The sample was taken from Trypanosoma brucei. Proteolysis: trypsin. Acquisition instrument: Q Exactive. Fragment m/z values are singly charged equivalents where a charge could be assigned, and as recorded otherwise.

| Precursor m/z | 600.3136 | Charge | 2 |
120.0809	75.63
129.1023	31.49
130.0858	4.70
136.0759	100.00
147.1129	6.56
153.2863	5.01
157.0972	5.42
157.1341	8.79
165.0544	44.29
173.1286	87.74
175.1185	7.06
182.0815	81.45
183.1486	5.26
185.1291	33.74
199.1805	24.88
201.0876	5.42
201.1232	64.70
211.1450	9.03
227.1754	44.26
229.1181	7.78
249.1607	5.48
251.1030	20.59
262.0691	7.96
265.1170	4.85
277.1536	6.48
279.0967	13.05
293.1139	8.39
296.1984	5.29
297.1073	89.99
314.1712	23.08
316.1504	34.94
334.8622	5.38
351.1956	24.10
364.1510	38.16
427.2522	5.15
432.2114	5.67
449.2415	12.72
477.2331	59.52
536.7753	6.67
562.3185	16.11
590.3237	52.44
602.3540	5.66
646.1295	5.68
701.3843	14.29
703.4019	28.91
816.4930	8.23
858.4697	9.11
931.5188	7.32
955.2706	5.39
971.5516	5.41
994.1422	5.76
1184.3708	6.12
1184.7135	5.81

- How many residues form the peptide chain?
  A total of 10 residues.

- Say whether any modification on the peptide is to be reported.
  None to report.

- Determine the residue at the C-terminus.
  Residue: tyrosine (Y).

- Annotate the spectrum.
  182.08 = y1+ +Y, 297.11 = y2+ +D, 185.13 = b2+ +IA, 314.17 = b3+ +E, 477.23 = b4+ +Y, 590.32 = b5+ +L, 703.40 = b6+ +I, 279.10 = y2-H2O+, 157.13 = a2+, 449.24 = a4+, 173.13 = int IS-CO, 199.18 = int LI-CO, 201.09 = int AE, 201.12 = int IS, 227.18 = int LI, 229.12 = int LD, 249.16 = int YL-CO, 265.12 = int EY-CO, 277.15 = int YL, 293.11 = int EY, 316.15 = int SLD, 364.15 = int AEY, 136.08 = Imm-Y

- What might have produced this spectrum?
  1) IAEYLISLDY [99%]

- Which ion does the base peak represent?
  m/z 136.0759 is Imm-Y: the immonium ion of tyrosine.

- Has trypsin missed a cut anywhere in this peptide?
  No missed sites.

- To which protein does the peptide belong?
  Profilin (Q26734), residues 141 to 150.

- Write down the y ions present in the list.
  y1 and y2.